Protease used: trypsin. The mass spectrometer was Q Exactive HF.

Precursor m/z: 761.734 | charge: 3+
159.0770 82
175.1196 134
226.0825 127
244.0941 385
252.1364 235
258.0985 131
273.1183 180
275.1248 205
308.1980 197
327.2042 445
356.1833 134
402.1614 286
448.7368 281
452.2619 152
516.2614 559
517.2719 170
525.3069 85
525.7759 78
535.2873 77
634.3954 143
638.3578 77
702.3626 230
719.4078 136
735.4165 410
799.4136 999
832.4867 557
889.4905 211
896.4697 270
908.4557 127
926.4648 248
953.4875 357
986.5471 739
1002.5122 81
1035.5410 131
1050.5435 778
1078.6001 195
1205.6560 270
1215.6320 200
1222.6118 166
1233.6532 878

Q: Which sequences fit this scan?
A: {"SANEPTKPTPPIPGPPSVPM[Oxidation]PR": "99%"}

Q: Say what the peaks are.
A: 159.0770 (b2) | 175.1196 (y1) | 226.0825 (int(NE-H2O)) | 244.0941 (int(NE)) | 252.1364 (int(PGP)) | 273.1183 (b3) | 308.1980 (int(PPI)) | 327.2042 (int(PTK)) | 402.1614 (b4) | 448.7368 (y8(2+)) | 452.2619 (y4-CH4SO) | 516.2614 (y4) | 525.3069 (int(PTKPT)) | 525.7759 (y10(2+)) | 535.2873 (int(PGPPSV)) | 702.3626 (y6) | 735.4165 (y7-CH4SO) | 799.4136 (y7) | 889.4905 (y9-CH4SO) | 896.4697 (y8) | 908.4557 (b9-H2O) | 926.4648 (b9) | 953.4875 (y9) | 986.5471 (y10-CH4SO) | 1050.5435 (y10) | 1205.6560 (a12) | 1215.6320 (b12-H2O) | 1233.6532 (b12)

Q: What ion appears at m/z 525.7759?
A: Ion: y10(2+). m/z: 525.7759. Corresponds to the last 10 residues (PGPPSVPMPR), charge 2+.

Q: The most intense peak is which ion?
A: Peak m/z 799.4136 -> y7: the last 7 residues (PSVPMPR), charge 1+.